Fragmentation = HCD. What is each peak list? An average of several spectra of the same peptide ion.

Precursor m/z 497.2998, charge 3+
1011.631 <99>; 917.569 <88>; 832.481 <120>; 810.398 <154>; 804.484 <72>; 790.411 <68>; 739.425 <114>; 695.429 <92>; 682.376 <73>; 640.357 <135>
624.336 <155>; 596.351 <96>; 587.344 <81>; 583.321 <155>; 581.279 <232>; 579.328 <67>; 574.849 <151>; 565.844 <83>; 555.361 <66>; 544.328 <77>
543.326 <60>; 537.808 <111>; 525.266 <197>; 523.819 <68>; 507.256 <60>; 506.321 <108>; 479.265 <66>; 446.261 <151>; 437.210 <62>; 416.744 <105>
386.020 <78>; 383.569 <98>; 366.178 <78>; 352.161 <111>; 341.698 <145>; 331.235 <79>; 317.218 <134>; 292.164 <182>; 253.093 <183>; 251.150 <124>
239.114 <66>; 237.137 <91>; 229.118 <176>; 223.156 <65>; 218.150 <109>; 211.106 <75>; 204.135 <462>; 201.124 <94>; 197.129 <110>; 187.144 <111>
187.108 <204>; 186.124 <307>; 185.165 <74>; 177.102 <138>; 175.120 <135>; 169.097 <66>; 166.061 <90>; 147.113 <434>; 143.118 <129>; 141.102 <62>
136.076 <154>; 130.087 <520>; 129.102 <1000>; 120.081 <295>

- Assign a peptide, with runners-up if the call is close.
  (+27.99)-VTIHTARPGIVIGK, probability 85%; VT(+27.99)IHTARPGIVIGK, probability 10%
The peaks do not settle the modification site.

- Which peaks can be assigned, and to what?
  129.102,y1-H2O
130.087,y1-NH3
147.113,y1
186.124,y2-H2O
187.108,y2-NH3
201.124,a2
204.135,y2
211.106,b2-H2O
229.118,b2
317.218,y3
383.569,y11+++
479.265,b4
506.321,y10++
537.808,b10++
565.844,y11-H2O++
574.849,y11++
587.344,b11++
1011.631,y10